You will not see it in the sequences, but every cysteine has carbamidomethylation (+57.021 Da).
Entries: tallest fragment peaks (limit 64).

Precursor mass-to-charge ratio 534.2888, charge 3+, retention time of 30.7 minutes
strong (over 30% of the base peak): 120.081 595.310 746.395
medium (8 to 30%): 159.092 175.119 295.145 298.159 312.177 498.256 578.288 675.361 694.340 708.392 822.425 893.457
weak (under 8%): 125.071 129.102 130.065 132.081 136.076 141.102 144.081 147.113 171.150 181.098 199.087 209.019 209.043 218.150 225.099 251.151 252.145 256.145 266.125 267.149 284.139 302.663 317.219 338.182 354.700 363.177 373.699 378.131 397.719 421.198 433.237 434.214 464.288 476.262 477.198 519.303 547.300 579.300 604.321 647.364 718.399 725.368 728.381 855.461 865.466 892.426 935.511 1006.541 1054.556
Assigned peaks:
- 595.31: y(4)
- 120.08: Imm-F
- 746.40: b(9)
- 893.46: b(10)
- 298.16: y(4)++
- 175.12: y(1)
- 498.26: y(3)
- 675.36: b(8)
- 312.18: y(2)
- 159.09: Imm-W
- 708.39: y(5)
- 578.29: y(4)-NH3
- 1054.56: y(9)
- 338.18: b(8)++
- 604.32: b(7)
- 865.47: a(10)
- 547.30: b(6)
- 141.10: a(2)
- 855.46: y(6)
- 363.18: internal-PGAH
- 302.66: b(7)++
- 266.13: internal-GAH
- 434.21: b(5)
- 476.26: internal-PGAHI
- 421.20: internal-PWH
- 519.30: a(6)
- 718.40: a(9)
- 251.15: internal-HI
- 1006.54: b(11)
- 256.15: internal-PW-CO
- 284.14: internal-PW
- 647.36: a(8)
- 728.38: b(9)-H2O
- 373.70: b(9)++
- 354.70: y(5)++
Plausible peptides:
  APGAHIGAAFLPWHR, firm
PTMs: none | Precursor mass error: +1.4 ppm | Intensity explained: 75% | Bonds covered: 10 of 14 | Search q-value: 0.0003 | Species: Trichuris suis

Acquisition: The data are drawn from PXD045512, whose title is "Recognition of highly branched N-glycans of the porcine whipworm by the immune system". The sample comes from Trichuris suis. Peptides were produced with trypsin as the protease. Mass spectrometer: Q Exactive.